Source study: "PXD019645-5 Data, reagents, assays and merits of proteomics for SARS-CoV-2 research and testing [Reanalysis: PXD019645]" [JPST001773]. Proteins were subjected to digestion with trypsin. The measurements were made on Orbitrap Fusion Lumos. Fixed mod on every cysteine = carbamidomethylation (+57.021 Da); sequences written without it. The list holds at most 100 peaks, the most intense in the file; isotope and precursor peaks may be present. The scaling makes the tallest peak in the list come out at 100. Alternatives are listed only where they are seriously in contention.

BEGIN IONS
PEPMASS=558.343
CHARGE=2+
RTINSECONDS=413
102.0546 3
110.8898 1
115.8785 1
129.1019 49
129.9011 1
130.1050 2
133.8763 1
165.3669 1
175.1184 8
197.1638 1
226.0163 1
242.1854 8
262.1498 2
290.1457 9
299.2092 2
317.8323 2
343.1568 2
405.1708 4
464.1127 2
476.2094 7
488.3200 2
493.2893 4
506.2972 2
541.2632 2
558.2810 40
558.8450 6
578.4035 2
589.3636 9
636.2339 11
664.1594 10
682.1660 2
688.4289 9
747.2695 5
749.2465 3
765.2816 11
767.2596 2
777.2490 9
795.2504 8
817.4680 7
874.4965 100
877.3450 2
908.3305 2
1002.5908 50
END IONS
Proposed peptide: IKGEVTLLSR - 0.99
Modified residues: none; Intensity explained: 50%; Backbone bonds with an ion: 8 of 9; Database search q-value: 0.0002; Observed mass: 1114.671 Da; Order taken from the database: none
What each peak is:
E immonium: 102.0546
y1+: 175.1184
b2+: 242.1854
y2+: 262.1498
b3+: 299.2092
y4+: 488.3200
y9-NH3++: 493.2893
y5+: 589.3636
y6+: 688.4289
y7+: 817.4680
y8+: 874.4965
y9+: 1002.5908